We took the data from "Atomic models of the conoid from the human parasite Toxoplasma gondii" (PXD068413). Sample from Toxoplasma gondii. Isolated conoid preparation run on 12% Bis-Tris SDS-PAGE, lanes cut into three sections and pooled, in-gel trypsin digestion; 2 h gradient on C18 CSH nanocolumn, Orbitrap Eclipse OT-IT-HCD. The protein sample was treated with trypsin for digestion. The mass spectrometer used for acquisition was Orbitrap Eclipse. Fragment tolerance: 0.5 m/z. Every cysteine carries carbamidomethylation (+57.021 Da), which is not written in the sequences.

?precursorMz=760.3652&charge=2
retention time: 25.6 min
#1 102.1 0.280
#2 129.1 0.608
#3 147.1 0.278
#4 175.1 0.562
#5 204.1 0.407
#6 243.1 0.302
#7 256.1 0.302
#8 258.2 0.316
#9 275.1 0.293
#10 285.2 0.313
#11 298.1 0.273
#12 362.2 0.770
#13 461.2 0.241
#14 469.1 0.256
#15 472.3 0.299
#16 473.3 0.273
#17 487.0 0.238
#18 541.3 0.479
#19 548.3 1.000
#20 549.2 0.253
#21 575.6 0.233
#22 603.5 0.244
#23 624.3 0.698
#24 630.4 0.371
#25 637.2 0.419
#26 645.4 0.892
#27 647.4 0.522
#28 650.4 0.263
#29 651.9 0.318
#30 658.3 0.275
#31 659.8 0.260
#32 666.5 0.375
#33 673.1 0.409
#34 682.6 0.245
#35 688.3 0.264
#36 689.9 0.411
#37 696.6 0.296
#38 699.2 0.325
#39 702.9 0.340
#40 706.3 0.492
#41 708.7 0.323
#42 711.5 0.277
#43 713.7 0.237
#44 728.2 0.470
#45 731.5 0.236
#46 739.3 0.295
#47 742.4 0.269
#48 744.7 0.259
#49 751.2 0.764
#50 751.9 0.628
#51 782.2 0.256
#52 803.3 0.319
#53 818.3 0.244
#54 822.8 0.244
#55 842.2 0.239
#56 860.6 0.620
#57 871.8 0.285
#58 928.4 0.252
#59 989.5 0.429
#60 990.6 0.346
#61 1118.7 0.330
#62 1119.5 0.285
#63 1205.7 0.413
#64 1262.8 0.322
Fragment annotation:
y1	147.1
y2	204.1
y3	275.1
y4	362.2
y5	461.2
y6	548.3
y7	647.4
y9	803.3
y10	860.6
y11	989.5
y12	1118.7
y13	1205.7
y13^2	603.5
y14	1262.8
y15^2	696.6
b2	129.1
b3	258.2
precursor-18^2	751.2
y6 isotope	549.2
y11 isotope	990.6
y12 isotope	1119.5
ID: GAEGSEEGGVVSVSAGK
Confidence: very strong, 99%
Mods: none; Formula: C61H102N18O27; Share of listed intensity explained: 38%; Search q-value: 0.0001